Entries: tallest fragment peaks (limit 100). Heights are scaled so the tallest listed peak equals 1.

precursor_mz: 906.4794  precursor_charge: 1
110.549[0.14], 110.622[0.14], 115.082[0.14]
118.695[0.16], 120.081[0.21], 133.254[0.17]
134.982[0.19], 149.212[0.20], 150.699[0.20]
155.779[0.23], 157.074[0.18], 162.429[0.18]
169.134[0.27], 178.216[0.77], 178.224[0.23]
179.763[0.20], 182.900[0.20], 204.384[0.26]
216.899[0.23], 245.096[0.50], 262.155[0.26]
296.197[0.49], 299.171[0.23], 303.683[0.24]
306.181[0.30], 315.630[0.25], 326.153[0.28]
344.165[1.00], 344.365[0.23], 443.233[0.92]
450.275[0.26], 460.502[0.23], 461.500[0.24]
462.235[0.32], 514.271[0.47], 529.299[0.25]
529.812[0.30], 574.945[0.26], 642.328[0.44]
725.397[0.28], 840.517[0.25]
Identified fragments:
  120.081 imm. F
  245.096 b2
  296.197 internal-PVV
  299.171 internal-VAGA
  344.165 b3
  443.233 b4
  450.275 b5-CH4SO
  514.271 b5
  642.328 b7
Match: M(+15.99)PVVAGAVF, very strong, 99%
Modified residues: oxidation on M1 | Molecular formula: C42H67N9O11S | Mass error: +4.5 ppm | Share of listed intensity explained: 37% | Cleavages seen: 5 of 8 | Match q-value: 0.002 | Source protein: Nuclear pore complex protein Nup205 (NUP205, Q92621) | Protein's organism: Homo sapiens | Observed mass: 905.472 Da

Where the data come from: The sample under study is from Homo sapiens. The sample: extract: HLA-I bound peptides (immunoprecipitation). Digestion enzyme: none used. Instrument: Orbitrap Fusion Lumos, HCD.